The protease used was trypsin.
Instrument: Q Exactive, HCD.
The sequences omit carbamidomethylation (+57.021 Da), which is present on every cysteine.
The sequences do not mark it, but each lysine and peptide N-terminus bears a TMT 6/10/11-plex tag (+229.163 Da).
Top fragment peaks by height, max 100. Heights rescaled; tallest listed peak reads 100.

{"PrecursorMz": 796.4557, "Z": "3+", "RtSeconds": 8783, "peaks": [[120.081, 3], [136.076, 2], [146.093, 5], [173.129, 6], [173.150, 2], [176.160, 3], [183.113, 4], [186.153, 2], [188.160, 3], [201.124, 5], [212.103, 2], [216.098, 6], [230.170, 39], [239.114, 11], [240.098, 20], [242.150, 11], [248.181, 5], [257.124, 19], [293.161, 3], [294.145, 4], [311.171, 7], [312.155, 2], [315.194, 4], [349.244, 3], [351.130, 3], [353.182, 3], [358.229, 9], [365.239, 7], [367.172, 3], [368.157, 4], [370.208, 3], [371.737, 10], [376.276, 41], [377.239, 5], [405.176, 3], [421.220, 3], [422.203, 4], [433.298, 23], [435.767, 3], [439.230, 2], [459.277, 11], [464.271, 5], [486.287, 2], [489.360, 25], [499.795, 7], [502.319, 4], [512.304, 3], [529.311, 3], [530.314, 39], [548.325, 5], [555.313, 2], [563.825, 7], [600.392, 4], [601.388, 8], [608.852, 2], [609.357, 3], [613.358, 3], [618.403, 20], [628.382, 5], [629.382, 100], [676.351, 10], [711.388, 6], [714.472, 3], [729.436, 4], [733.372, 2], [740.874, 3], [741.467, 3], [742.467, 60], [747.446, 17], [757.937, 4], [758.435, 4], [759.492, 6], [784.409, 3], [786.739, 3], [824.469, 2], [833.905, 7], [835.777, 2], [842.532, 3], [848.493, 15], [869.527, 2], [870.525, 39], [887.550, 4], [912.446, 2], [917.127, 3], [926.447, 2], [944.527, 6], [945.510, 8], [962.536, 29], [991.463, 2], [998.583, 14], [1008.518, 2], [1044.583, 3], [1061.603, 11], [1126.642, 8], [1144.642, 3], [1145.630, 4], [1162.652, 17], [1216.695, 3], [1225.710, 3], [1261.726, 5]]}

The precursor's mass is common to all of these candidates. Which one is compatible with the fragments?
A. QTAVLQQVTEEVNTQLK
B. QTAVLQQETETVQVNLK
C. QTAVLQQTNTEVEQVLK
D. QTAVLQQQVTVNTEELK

The answer is D. The matched b and y ions number 9 for A, 9 for B, 9 for C and 18 for D.

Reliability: confident, 99%
Fragment annotation: {"b4": 629.382, "b5": 742.467, "y1": 376.276, "b3": 530.314, "intact tag": 230.170, "b6": 870.525, "y6": 962.536, "y2": 489.360, "y3": 618.403, "QQ internal": 257.124, "y8": 1162.652, "y4": 747.446, "y5": 848.493, "b7": 998.583, "LQ internal": 242.150, "b2": 459.277, "y7": 1061.603, "b1": 358.229, "y6-NH3": 945.510, "a4": 601.388, "b8": 1126.642, "y6-H2O": 944.527, "NT internal": 216.098, "VT-CO internal": 173.129, "y9": 1261.726, "VT internal": 201.124, "a3": 502.319, "y8-NH3": 1145.630, "y3-H2O": 600.392, "y4-H2O": 729.436, "VT-H2O internal": 183.113, "LQQ internal": 370.208, "b3-H2O": 512.304, "y7-NH3": 1044.583, "b9": 1225.710, "a6": 842.532, "a5": 714.472, "y8-H2O": 1144.642}